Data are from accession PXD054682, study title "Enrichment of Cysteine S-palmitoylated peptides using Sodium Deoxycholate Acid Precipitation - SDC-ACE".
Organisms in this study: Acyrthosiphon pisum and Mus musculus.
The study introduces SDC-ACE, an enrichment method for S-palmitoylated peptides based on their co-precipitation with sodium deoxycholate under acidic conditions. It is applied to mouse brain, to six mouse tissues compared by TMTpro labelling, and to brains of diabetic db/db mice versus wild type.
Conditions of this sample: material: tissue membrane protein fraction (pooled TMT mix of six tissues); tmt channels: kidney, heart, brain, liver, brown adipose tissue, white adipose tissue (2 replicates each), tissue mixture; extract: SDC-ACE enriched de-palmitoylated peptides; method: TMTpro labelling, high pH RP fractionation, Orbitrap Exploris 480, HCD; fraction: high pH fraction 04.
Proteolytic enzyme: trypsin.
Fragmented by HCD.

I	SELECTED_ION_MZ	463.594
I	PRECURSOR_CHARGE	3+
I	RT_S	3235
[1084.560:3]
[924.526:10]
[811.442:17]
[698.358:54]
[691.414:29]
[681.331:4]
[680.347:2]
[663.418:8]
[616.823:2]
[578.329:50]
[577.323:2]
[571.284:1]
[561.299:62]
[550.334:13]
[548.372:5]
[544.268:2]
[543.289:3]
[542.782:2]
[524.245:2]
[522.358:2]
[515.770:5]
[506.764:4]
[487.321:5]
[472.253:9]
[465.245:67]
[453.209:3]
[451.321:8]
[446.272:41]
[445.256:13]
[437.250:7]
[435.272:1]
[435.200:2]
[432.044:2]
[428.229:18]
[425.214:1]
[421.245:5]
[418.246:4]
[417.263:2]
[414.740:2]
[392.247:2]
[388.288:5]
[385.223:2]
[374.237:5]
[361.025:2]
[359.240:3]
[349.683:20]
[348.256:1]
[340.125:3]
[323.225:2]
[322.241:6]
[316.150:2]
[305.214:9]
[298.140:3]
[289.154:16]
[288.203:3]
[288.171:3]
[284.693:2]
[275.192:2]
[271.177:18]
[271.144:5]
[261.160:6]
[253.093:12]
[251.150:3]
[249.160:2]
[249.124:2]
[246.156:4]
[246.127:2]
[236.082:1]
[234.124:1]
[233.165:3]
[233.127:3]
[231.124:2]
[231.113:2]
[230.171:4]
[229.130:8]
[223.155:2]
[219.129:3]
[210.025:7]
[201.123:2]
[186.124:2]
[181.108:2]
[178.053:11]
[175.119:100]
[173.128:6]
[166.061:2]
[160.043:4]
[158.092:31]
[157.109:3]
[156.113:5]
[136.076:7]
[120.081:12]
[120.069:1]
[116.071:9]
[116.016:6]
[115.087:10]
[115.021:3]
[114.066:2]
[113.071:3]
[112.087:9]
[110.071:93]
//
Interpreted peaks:
175.119 y1 +R
246.156 y2 +A
359.240 y3 +I
446.272 y4 +S
561.299 y5 +D
698.358 y6 +H
349.683 y6++
811.442 y7 +L
924.526 y8 +L
465.245 b1 +(tmtpro)-C(cam)
578.329 b2 +L
691.414 b3 +L
414.740 b4++ +H
472.253 b5++ +D
515.770 b6++ +S
157.109 y1-H2O
158.092 y1-NH3
229.130 y2-NH3
543.289 y5-H2O
544.268 y5-NH3
680.347 y6-H2O
681.331 y6-NH3
506.764 b6-H2O++
437.250 a1
550.334 a2
663.418 a3
173.128 int SI-CO
201.123 int SI
223.155 int LH-CO
251.150 int LH
253.093 int HD
298.140 int DSI-H2O
316.150 int DSI
340.125 int HDS
453.209 int LHDS
110.071 imm(H)
112.087 imm(R-NH3)
305.214 intact tag
Rank 1: (tmtpro)-C(cam)LLHDSIAR
Match confidence: 0.99
Also possible: none
Mods: a TMTpro tag on the N-terminus and carbamidomethylation on C1
From protein: General transcription factor 3C polypeptide 4 (Gtf3c4, Q8BMQ2)
Taxon: Mus musculus
Residues whose order the peaks leave open: none